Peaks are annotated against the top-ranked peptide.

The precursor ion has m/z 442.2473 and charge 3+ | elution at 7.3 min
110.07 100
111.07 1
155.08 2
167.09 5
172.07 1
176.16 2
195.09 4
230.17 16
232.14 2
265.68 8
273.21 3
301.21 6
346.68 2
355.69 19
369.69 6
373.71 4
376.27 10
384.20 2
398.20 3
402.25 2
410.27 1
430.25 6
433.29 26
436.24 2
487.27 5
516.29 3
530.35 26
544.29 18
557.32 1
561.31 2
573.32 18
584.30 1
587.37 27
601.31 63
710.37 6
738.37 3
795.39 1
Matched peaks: 110.07 (H immonium) | 155.08 (GP internal) | 167.09 (GH-CO internal) | 172.07 (GGG internal) | 195.09 (GH internal) | 230.17 (tag ion) | 265.68 (y3^2+) | 273.21 (a1) | 301.21 (b1) | 369.69 (b6^2+) | 376.27 (y1) | 398.20 (b7^2+) | 402.25 (a2) | 430.25 (b2) | 433.29 (y2) | 436.24 (parent-H2O^3+) | 487.27 (b3) | 516.29 (a4) | 530.35 (y3) | 544.29 (b4) | 573.32 (a5) | 587.37 (y4) | 601.31 (b5) | 710.37 (a6) | 738.37 (b6) | 795.39 (b7)
Top hit: (+229.16)-AEGGGHGPGK(+229.16)
Est. probability: 0.99
Molecular formula: C51[13C]8H95N15[15N]2O17
Theoretical neutral mass: 1323.7301 Da
Share of listed intensity explained: 91%
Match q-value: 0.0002
Order not shown by the fragments: none

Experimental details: Enzyme used for proteolysis: trypsin. These are HCD spectra.